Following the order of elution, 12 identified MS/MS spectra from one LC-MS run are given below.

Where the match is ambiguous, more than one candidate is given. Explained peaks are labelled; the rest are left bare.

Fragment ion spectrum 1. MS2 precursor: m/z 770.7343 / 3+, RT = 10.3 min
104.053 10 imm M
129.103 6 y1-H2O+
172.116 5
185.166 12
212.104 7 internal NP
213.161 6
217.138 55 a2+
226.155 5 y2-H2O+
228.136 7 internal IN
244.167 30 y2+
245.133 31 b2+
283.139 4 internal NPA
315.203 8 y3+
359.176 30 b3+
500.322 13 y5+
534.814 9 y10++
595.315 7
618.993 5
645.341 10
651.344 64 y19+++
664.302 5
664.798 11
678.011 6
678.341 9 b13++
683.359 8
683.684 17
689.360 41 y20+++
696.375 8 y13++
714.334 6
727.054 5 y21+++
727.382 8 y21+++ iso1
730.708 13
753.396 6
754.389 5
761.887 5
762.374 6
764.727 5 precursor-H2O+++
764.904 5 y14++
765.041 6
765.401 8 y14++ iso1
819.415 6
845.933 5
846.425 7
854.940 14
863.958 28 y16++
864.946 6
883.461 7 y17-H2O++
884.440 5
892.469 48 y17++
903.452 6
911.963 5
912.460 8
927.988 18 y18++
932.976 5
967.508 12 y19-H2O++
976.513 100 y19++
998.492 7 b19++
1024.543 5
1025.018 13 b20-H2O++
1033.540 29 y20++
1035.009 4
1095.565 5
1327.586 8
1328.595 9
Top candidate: MINPAGPTHGHEIRPSDGKAPK
Confidence: 0.99
Could also be: none

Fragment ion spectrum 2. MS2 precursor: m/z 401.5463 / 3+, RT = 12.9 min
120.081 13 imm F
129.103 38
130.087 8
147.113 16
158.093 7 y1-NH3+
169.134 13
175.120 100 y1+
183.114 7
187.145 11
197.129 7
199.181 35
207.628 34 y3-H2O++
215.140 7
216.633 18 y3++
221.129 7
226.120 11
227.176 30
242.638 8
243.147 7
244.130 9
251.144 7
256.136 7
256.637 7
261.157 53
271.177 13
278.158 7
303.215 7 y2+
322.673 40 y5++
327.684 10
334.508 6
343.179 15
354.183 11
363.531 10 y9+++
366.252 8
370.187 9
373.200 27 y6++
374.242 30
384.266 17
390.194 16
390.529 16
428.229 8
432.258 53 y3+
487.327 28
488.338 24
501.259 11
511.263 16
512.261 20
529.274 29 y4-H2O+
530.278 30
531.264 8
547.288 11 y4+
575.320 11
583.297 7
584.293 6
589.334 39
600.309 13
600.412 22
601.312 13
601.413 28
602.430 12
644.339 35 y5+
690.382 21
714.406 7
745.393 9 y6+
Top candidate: NPVFTPDEKR
Confidence: 0.99
Could also be: none
Looks chimeric with: KQGNTALLINK, charge 3, m/z 400.58; its peaks: 147.113 -> y1+, 261.157 -> y2+, 374.242 -> y3+, 428.229 -> b4+, 487.327 -> y4+, 600.309 -> b6+, 600.412 -> y5+

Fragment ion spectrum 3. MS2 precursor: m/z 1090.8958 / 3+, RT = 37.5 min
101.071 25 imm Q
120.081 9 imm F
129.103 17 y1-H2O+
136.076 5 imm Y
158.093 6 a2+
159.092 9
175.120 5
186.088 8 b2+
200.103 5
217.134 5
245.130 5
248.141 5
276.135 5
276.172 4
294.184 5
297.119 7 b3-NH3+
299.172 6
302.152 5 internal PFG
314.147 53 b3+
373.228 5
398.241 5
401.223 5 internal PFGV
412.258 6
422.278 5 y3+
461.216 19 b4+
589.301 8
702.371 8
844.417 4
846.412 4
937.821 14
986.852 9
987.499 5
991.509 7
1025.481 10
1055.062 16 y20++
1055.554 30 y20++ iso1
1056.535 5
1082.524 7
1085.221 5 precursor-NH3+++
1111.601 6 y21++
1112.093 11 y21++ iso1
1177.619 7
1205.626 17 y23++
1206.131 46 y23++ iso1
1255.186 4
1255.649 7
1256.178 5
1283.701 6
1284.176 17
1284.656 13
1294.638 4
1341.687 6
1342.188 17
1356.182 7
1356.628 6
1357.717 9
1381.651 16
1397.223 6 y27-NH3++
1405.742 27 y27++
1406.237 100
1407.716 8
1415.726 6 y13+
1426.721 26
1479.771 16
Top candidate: NAQFPFGVGMLPANTRPGSPTGGGNFYIFKK
Confidence: 0.90
Could also be: none

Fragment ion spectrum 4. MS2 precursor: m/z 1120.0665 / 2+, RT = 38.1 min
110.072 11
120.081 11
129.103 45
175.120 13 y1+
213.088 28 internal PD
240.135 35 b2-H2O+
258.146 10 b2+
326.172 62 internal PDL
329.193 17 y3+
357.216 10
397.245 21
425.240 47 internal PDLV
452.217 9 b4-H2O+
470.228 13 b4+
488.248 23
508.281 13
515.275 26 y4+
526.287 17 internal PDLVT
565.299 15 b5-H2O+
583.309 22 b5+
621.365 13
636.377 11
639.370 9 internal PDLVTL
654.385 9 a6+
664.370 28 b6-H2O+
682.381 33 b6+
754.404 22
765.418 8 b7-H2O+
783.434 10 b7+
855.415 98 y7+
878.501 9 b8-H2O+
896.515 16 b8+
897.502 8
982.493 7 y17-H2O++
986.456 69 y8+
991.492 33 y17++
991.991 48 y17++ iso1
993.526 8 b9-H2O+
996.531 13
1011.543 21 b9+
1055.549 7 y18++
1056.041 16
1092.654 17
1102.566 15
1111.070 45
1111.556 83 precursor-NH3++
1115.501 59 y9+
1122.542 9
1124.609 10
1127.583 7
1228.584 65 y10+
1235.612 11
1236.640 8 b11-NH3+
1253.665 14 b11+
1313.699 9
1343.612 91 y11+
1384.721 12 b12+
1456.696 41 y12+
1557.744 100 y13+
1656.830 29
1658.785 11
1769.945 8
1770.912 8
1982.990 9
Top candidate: EKPDLVTLDLEMPNEWGPR
Confidence: 0.99
Could also be: none

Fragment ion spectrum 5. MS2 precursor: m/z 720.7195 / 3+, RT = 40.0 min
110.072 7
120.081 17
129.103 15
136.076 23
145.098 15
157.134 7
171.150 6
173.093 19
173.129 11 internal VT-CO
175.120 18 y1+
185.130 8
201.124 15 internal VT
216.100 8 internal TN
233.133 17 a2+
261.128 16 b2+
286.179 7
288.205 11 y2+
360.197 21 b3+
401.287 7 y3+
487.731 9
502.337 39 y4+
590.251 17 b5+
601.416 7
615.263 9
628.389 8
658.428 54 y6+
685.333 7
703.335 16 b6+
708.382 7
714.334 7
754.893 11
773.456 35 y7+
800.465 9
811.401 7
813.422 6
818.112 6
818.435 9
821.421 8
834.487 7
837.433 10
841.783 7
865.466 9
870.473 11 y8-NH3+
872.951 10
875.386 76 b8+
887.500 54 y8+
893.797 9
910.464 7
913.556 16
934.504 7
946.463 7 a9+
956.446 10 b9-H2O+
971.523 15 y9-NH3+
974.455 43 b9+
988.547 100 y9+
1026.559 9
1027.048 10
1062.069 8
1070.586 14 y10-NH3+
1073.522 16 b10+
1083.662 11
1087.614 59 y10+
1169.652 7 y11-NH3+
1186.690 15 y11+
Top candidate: M(+15.99)LVDDLGDVVVTNDGVTILR
Confidence: 0.99
Could also be: none

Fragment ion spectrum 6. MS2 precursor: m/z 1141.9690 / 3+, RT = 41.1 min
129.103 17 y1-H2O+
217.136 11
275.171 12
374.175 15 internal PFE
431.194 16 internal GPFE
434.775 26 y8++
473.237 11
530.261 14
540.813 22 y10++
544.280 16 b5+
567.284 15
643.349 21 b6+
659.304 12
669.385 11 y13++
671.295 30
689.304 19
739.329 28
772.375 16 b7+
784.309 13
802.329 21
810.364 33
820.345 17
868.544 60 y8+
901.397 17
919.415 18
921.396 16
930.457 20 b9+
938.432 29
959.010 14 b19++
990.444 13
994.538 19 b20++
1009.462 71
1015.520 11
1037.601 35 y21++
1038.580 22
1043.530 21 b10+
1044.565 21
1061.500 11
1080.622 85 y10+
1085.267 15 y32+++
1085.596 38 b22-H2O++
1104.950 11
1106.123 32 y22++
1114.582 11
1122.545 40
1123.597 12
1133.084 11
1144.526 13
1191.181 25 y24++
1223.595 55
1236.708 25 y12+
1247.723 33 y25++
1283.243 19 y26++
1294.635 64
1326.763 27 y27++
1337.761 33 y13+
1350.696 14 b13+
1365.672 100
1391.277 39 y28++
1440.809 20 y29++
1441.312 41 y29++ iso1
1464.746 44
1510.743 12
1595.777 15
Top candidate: IGPFEVESALVAHPAVVEAAVTGVPDPLRGQAVK
Confidence: 0.90
Could also be: none
Looks chimeric with: ETLEDTMVAATLAQAGDYEGAK, charge 2, m/z 1142.54; its peaks: 275.171 -> y3+, 567.284 -> y5+, 689.304 -> b6+, 739.329 -> y7+, 810.364 -> y8+, 820.345 -> b7+, 919.415 -> b8+, 938.432 -> y9+, 990.444 -> b9+, 1009.462 -> y10+, 1122.545 -> y11+, 1223.595 -> y12+, 1294.635 -> y13+, 1365.672 -> y14+, 1464.746 -> y15+, 1595.777 -> y16+

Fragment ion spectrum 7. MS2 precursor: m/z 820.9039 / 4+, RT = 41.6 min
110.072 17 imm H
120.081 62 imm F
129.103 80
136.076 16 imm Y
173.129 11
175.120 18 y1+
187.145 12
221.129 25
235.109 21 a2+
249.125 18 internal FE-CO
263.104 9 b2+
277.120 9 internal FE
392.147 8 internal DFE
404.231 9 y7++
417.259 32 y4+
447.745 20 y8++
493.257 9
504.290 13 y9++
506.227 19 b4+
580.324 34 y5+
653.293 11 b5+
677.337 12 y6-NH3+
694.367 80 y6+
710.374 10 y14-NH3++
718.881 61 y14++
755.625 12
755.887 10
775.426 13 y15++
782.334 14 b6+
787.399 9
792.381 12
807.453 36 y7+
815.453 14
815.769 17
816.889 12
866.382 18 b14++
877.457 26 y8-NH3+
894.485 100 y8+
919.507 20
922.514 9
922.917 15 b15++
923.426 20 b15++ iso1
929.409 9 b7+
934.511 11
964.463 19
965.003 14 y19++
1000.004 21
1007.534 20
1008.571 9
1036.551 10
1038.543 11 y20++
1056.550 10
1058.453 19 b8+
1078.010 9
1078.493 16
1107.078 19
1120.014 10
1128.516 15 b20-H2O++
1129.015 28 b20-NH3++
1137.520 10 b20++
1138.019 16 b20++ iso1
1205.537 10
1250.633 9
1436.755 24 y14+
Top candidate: DFKDFEFEFFNAGHIPGSSTISLNYGGKR
Confidence: 0.99
Could also be: none

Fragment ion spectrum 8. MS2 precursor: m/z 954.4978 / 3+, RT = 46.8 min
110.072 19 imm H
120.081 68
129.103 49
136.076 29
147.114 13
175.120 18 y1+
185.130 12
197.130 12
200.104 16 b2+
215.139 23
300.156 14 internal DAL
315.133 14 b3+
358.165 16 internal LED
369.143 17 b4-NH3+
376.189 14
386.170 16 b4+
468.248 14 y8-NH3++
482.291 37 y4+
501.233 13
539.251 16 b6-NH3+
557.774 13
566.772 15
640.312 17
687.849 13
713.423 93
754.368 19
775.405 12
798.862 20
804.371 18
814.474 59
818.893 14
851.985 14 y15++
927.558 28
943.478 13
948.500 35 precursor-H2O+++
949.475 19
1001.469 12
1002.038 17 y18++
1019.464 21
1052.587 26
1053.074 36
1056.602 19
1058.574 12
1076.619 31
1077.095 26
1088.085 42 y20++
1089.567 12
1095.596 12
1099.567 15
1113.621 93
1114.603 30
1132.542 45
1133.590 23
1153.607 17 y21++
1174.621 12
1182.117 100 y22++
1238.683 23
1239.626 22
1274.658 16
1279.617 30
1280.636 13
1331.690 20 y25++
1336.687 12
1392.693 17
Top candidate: QADALGMATANDLIGPVRDILEDHGIR
Confidence: 0.90
Could also be: none

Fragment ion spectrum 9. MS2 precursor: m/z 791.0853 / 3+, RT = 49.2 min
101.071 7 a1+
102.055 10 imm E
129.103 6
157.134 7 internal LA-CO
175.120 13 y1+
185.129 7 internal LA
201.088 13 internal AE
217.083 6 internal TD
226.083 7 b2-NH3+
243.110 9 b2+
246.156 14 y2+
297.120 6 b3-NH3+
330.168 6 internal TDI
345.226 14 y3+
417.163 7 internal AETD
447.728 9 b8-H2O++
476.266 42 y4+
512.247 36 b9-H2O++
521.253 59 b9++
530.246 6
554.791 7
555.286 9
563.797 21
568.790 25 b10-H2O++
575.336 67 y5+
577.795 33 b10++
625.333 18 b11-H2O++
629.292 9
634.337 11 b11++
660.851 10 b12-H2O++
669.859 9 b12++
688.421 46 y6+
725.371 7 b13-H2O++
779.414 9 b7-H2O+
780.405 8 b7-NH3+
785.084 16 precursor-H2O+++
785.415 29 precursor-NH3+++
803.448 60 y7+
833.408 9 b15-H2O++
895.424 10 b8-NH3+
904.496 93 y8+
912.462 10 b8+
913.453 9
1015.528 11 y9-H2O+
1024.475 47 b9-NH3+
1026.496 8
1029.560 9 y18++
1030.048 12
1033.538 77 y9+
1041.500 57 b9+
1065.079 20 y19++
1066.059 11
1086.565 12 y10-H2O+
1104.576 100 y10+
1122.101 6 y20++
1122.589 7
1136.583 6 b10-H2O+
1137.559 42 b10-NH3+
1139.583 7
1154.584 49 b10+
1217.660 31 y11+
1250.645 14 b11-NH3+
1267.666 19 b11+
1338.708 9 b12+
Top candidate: QNAVDRLDEILAETDIVMVAR
Confidence: 0.99
Could also be: none

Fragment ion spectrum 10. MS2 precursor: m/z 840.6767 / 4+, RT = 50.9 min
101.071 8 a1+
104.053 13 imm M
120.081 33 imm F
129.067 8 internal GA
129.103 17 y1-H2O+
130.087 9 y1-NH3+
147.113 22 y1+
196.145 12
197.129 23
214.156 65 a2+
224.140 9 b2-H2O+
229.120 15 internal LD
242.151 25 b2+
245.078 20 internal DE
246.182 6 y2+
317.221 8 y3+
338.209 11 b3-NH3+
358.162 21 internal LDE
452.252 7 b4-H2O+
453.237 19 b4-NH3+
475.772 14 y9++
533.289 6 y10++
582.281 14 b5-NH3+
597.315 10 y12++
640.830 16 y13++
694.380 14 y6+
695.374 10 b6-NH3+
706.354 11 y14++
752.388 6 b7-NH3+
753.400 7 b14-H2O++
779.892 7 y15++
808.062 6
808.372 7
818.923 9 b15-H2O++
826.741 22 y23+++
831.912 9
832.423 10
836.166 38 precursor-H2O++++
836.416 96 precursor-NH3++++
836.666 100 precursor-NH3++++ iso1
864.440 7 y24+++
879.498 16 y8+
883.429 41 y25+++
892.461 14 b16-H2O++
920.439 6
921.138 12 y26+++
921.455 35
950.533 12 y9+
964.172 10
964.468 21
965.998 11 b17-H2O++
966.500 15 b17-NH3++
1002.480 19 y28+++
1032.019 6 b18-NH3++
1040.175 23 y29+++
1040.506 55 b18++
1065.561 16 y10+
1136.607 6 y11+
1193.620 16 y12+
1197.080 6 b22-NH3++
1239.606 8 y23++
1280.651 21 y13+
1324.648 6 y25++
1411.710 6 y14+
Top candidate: QILDELGIGGERLEMFFMSGADAGKFTEAVK
Confidence: 0.99
Could also be: none

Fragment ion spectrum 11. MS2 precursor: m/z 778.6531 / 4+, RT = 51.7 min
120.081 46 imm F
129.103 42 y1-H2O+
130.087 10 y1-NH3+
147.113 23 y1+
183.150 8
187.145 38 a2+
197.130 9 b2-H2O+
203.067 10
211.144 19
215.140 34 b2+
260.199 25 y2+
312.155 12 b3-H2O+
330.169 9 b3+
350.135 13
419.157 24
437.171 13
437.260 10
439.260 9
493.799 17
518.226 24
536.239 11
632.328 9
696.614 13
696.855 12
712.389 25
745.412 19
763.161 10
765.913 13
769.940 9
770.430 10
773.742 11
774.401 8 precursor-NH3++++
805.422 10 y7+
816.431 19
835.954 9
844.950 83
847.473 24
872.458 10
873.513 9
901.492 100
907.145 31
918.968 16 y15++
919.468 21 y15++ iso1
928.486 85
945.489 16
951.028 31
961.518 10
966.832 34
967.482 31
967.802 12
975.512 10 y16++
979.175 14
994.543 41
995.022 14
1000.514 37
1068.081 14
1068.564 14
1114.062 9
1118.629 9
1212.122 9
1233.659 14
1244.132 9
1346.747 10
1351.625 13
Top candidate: ITDPAKLM(+15.99)EFIEQEEKM(+15.99)LKDMVAEIK
Confidence: 0.85
Could also be: ITDPAKLM(+15.99)EFIEQEEKMLKDM(+15.99)VAEIK (0.05)
Same sequence; the site is what is uncertain.

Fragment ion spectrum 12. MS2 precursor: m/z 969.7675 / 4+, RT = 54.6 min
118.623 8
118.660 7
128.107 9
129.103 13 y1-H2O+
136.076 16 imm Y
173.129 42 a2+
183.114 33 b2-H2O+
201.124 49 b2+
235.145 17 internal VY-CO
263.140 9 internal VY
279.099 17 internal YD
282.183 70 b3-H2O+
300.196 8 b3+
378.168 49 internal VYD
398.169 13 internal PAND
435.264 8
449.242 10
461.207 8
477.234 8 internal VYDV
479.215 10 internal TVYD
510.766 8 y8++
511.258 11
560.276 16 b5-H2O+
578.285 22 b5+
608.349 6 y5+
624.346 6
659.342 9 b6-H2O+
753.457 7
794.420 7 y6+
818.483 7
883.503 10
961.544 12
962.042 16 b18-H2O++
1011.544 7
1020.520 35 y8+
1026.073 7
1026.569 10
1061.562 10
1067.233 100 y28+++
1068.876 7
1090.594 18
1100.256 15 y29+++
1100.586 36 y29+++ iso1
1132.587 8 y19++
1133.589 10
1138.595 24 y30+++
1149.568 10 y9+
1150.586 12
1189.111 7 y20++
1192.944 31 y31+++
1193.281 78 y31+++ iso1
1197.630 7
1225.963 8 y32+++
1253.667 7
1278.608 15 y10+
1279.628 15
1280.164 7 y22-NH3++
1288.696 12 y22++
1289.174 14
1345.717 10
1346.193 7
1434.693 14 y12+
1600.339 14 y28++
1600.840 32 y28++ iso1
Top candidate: VTVYDVPANDLIAKLAEKLKEMGVEEPEWTNFVK
Confidence: 0.90
Could also be: none

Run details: The study's record names Nitratidesulfovibrio vulgaris str. Hildenborough and Methanococcus maripaludis S2. The sample: material: whole cells; medium: CCMA medium, anaerobic, 37 °C; time: stationary phase. Proteins were digested with trypsin. Which instrument and fragmentation? Orbitrap Exploris 480 and HCD.